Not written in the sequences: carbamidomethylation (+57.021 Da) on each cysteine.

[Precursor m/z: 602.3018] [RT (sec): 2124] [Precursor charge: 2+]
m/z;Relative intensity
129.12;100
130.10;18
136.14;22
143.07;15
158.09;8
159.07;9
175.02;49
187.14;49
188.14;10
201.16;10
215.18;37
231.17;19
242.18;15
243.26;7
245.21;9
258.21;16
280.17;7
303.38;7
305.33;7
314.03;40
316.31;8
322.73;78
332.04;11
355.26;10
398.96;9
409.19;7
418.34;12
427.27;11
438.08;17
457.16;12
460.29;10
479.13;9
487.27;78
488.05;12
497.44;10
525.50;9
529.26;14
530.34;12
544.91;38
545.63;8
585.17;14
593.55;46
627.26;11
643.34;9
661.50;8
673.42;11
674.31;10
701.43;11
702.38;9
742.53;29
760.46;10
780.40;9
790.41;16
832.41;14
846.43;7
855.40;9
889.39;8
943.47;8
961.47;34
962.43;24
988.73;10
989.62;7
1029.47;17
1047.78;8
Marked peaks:
y1 +R	175.02
y2 +Q	303.38
y3 +D	418.34
y6 +TQI	760.46
b7	673.42
b10 +IDQ	1029.47
y1-NH3	158.09
parent-H2O++	593.55
Best candidate: LADGSTQIDQR
Certainty: leaning, 75%
Other possibilities: anything else (doubtful, 25%)

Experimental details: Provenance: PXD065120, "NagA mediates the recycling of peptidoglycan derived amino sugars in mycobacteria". Origin (species): Mycolicibacterium smegmatis. Sample conditions: material: whole cells; medium: Middlebrook 7H9; time: mid-exponential phase (OD600 0.8); genotype: nagA deletion mutant. Proteins were subjected to digestion with trypsin. MS used: Orbitrap Fusion. Expect fragment mass errors of up to 0.5 m/z.